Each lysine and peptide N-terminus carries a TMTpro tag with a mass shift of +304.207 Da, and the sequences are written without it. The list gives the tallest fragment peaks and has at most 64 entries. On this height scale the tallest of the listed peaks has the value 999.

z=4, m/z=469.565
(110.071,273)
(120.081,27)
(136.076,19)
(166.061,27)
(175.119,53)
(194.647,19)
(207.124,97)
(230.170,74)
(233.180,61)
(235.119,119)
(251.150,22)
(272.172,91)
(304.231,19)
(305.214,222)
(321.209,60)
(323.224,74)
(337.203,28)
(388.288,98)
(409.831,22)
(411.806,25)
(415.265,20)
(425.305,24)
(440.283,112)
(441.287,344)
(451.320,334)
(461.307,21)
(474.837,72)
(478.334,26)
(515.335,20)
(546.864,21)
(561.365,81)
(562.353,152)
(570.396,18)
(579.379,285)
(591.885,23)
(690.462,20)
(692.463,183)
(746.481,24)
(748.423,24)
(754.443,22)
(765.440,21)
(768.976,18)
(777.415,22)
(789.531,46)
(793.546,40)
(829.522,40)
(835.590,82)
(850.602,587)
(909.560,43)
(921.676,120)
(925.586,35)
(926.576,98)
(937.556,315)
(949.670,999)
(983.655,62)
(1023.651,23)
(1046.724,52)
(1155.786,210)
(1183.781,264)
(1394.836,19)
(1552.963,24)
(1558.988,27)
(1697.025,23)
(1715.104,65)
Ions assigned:
| m/z | ion |
|---|---|
| 110.071 | imm. H |
| 207.124 | PH-CO internal |
| 235.119 | PH internal |
| 251.150 | HL internal |
| 305.214 | whole tag |
| 415.265 | y4²⁺ |
| 451.320 | y1 |
| 561.365 | y2-H2O |
| 562.353 | y2-NH3 |
| 579.379 | y2 |
| 692.463 | y3 |
| 829.522 | y4 |
| 850.602 | b2 |
| 921.676 | a3 |
| 926.576 | y5 |
| 949.670 | b3 |
| 1046.724 | b4 |
| 1155.786 | a5 |
| 1183.781 | b5 |
Candidates, best first:
1) LKVPHLQK [high]
Cleavages seen: 6 of 7; Protein's organism: Mus musculus

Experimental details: The analysed material came from Mus musculus. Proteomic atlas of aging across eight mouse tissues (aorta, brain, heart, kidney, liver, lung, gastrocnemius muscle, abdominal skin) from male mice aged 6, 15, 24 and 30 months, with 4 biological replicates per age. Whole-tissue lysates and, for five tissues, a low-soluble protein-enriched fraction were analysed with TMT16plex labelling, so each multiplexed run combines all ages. Sample conditions: strain: C57BL/6J; genotype: wild type; mixed in run: ages 6, 15, 24 and 30 months. Protease: trypsin. Mass spectrometer used: Orbitrap Fusion Lumos.